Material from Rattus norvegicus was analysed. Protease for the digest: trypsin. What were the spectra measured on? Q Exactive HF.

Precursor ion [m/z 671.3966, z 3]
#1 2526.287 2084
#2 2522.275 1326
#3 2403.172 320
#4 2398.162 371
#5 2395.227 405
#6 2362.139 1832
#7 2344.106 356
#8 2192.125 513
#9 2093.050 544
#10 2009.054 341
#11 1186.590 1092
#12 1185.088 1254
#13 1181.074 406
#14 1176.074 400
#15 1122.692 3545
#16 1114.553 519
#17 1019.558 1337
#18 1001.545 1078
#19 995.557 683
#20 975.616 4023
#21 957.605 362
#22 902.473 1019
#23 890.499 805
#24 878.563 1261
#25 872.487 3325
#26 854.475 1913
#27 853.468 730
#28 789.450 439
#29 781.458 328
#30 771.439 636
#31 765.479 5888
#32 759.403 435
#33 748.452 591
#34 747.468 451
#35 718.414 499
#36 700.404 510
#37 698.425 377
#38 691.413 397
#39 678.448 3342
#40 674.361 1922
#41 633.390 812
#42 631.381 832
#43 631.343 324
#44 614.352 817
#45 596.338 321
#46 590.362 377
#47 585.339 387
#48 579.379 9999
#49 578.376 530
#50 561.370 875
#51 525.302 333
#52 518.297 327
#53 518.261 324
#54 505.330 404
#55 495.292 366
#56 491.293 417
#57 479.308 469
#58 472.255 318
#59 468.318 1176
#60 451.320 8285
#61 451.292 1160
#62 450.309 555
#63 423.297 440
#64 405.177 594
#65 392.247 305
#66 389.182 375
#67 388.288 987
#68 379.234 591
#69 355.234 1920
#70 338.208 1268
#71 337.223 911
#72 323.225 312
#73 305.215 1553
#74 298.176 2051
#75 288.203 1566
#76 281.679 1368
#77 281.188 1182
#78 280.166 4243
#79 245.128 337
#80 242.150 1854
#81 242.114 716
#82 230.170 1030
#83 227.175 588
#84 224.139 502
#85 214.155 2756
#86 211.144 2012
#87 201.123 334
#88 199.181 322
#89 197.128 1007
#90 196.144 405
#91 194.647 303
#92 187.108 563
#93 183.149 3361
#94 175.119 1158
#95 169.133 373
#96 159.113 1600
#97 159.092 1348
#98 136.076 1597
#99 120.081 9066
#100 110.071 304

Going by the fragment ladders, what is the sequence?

The precursor ion (m/z 671.3966, charge 3+) has a neutral mass of 2011.168 Da.

y ions: C-terminus first, starting mass water plus a proton (19.018):
y1 451.320: +432.302 = K(+304.21)
y2 579.379: +128.059 = Q
y3 678.448: +99.069 = V
y4 765.479: +87.031 = S
y5 878.563: +113.084 = L/I
y6 975.616: +97.053 = P
y7 1122.692: +147.076 = F
Subtracting the last y ion from MH+: 889.48 = an unresolved gap

b series, N-terminal residue first, counted from a proton (1.007):
b2 242.150: +241.143 = perhaps L/I + Q (order unknown)
b3 355.234: +113.084 = L/I
b4 468.318: +113.084 = L/I
b5 631.381: +163.063 = Y
b6 718.414: +87.033 = S
b7 789.450: +71.036 = A
b8 890.499: +101.049 = T

What the steps support is (241.143 Da)LLYSATFPLSVQK(+304.21); they leave the rest open. Any L could be I.

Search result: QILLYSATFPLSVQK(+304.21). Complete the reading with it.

241.143: QI, 241.143 by calculation
Total: 2011.168 Da calculated, 2011.168 Da from the precursor.

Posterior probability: 99%
Fragment assignments: 120.081: imm(F), 136.076: imm(Y), 159.113: int. SV-CO, 183.149: int. PL-CO, 187.108: int. SV, 199.181: int. IL-CO, 201.123: int. LS, 211.144: int. PL, 214.155: a2, 224.139: b2-H2O, 227.175: int. IL, 242.150: b2, 245.128: int. FP, 280.166: int. PLS-H2O, 281.679: y2-NH3^2, 298.176: int. PLS, 305.215: intact tag, 337.223: b3-H2O, 338.208: b3-NH3, 355.234: b3, 450.309: b4-H2O, 451.292: b4-NH3, 451.320: y1, 468.318: b4, 479.308: y6-H2O^2, 525.302: int. PLSVQ, 561.370: y2-H2O, 579.379: y2, 614.352: b5-NH3, 631.381: b5, 678.448: y3, 700.404: b6-H2O, 718.414: b6, 747.468: y4-H2O, 748.452: y4-NH3, 765.479: y4, 771.439: b7-H2O, 789.450: b7, 872.487: b8-H2O, 878.563: y5, 890.499: b8, 957.605: y6-H2O, 975.616: y6, 1019.558: b9-H2O, 1122.692: y7